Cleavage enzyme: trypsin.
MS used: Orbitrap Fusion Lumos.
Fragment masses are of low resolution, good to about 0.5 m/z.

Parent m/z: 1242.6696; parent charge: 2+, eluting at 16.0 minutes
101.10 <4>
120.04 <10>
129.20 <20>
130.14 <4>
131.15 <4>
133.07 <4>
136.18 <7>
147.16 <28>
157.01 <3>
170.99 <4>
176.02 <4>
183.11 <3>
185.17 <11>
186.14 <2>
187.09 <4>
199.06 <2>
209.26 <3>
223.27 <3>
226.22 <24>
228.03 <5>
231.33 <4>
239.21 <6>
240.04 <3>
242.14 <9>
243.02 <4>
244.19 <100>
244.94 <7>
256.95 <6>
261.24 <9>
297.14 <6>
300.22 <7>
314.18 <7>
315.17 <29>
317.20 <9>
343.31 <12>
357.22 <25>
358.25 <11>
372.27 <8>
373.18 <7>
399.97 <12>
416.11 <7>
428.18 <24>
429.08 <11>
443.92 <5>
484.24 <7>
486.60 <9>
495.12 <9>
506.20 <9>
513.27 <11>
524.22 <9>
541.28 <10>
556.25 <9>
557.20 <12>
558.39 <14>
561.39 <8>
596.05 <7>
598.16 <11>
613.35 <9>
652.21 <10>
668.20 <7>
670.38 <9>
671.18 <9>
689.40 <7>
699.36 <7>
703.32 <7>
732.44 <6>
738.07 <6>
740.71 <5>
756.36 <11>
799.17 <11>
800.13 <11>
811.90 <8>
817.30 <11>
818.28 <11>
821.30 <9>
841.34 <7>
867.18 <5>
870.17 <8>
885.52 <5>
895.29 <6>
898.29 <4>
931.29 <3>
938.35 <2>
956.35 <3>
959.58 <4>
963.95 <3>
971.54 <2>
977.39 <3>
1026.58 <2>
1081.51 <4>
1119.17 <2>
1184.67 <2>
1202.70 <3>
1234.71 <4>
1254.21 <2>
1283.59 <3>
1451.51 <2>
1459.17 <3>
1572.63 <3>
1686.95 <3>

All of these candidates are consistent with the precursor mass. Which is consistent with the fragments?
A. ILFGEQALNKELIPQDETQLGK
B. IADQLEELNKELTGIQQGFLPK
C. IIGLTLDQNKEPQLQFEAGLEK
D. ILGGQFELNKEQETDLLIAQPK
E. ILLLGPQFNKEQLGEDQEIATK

B, peptide IADQLEELNKELTGIQQGFLPK. Matches among the b and y ions: 2 for A, 18 for B, 2 for C, 5 for D and 8 for E.

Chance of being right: 99%
Identified fragments:
| m/z | ion |
|---|---|
| 120.04 | F immonium |
| 129.20 | y(1)-H2O |
| 147.16 | y(1) |
| 157.01 | a(2) |
| 185.17 | b(2) |
| 226.22 | y(2)-H2O |
| 244.19 | y(2) |
| 300.22 | b(3) |
| 357.22 | y(3) |
| 428.18 | b(4) |
| 513.27 | a(5) |
| 524.22 | b(5)-NH3 |
| 541.28 | b(5) |
| 561.39 | y(5) |
| 652.21 | b(6)-H2O |
| 670.38 | b(6) |
| 689.40 | y(6) |
| 799.17 | b(7) |
| 817.30 | y(7) |
| 895.29 | b(8)-NH3 |
| 1026.58 | b(9) |
| 1184.67 | y(11)-NH3 |
| 1283.59 | b(11) |